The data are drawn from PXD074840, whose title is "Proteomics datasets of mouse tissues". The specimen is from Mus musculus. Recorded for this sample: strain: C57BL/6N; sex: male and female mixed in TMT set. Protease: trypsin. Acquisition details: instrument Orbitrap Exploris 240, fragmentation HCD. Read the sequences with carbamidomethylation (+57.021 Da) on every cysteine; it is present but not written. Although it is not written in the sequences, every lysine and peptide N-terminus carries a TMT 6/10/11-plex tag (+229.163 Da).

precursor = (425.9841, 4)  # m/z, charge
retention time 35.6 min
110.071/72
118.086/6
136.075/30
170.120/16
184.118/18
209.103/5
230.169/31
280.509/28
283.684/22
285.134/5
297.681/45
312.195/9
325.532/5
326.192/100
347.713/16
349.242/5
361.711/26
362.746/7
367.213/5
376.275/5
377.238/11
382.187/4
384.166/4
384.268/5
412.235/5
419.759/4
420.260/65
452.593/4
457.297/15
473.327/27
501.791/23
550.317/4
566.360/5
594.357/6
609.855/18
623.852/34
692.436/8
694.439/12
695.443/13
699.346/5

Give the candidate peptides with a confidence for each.
1. HKDYPFHAEV | 99%

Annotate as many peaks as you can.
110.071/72 [immonium H]
118.086/6 [y1]
136.075/30 [immonium Y]
170.120/16 [?]
184.118/18 [b1++]
209.103/5 [internal HA]
230.169/31 [cleaved tag]
280.509/28 [b3+++]
283.684/22 [?]
285.134/5 [internal FH]
297.681/45 [?]
312.195/9 [?]
325.532/5 [?]
326.192/100 [?]
347.713/16 [?]
349.242/5 [?]
361.711/26 [?]
362.746/7 [b2++]
367.213/5 [b5+++]
376.275/5 [?]
377.238/11 [?]
382.187/4 [internal PFH]
384.166/4 [?]
384.268/5 [?]
412.235/5 [?]
419.759/4 [?]
420.260/65 [b3++]
452.593/4 [?]
457.297/15 [?]
473.327/27 [?]
501.791/23 [b4++]
550.317/4 [b5++]
566.360/5 [?]
594.357/6 [?]
609.855/18 [?]
623.852/34 [b6++]
692.436/8 [?]
694.439/12 [?]
695.443/13 [?]
699.346/5 [y6]

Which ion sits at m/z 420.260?
It is b3++ at m/z 420.260: the first 3 residues (HKD), charge 2+.

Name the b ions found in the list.
b1, b2, b3, b4, b5 and b6.